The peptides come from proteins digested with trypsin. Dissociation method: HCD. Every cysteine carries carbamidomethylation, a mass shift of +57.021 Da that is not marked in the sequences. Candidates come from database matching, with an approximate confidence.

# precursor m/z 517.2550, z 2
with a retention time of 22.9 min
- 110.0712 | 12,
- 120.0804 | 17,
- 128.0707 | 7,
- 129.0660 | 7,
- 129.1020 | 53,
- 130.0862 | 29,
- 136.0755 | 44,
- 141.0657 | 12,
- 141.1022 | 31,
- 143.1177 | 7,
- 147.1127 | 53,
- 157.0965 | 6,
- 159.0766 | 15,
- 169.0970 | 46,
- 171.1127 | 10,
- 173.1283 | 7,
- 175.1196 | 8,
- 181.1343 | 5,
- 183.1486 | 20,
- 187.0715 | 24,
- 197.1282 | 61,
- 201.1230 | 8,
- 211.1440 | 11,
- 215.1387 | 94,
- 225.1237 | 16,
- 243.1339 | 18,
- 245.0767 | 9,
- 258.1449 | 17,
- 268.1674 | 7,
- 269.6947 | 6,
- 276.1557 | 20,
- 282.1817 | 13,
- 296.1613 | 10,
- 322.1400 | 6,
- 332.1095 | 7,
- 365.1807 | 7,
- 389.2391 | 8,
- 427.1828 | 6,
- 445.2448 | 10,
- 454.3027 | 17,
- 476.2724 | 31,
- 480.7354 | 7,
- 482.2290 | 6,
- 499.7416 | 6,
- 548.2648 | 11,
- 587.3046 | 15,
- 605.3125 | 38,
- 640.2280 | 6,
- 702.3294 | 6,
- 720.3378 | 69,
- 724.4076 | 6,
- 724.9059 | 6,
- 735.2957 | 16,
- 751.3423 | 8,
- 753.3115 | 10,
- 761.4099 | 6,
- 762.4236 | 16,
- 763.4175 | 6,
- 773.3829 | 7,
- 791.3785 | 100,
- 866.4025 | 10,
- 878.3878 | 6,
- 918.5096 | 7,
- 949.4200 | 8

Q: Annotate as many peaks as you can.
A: 147.1127 = y1, 276.1557 = y2, 389.2391 = y3, 476.2724 = y4, 605.3125 = y5, 720.3378 = y6, 791.3785 = y7, 243.1339 = b2, 129.1020 = y1-H2O, 130.0862 = y1-NH3, 258.1449 = y2-H2O, 587.3046 = y5-H2O, 702.3294 = y6-H2O, 225.1237 = b2-H2O, 296.1613 = b3-H2O, 215.1387 = a2, 159.0766 = int. AD-CO, 173.1283 = int. SL-CO, 187.0715 = int. AD, 201.1230 = int. SL, 245.0767 = int. DE, 332.1095 = int. DES

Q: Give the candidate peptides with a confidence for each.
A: ELADESLEK (secure)

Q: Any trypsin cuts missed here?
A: Count: 0.

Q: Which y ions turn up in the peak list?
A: y1, y2, y3, y4, y5, y6 and y7.